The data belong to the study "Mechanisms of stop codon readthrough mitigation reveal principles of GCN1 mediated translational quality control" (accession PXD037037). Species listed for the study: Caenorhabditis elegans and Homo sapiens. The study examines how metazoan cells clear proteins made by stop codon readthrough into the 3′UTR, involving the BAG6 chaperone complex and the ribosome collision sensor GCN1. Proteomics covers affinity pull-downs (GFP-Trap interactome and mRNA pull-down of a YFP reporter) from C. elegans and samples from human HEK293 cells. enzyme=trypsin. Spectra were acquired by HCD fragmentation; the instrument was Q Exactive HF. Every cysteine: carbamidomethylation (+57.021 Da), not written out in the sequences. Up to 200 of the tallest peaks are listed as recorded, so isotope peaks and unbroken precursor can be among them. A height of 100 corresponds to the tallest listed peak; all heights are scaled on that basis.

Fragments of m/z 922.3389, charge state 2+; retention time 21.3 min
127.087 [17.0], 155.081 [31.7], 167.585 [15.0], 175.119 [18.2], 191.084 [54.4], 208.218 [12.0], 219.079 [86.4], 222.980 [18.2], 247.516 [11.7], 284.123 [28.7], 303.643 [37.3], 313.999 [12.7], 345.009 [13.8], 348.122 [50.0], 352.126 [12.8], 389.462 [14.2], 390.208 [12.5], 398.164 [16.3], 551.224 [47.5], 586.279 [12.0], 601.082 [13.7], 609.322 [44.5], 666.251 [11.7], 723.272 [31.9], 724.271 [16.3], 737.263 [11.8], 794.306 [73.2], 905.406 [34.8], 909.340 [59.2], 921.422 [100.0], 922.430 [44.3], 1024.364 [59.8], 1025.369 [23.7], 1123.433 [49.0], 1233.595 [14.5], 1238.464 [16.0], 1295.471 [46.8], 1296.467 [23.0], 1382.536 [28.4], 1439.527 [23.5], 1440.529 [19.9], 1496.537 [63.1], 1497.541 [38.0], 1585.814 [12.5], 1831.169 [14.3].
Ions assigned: no assignments
Sequence: not identified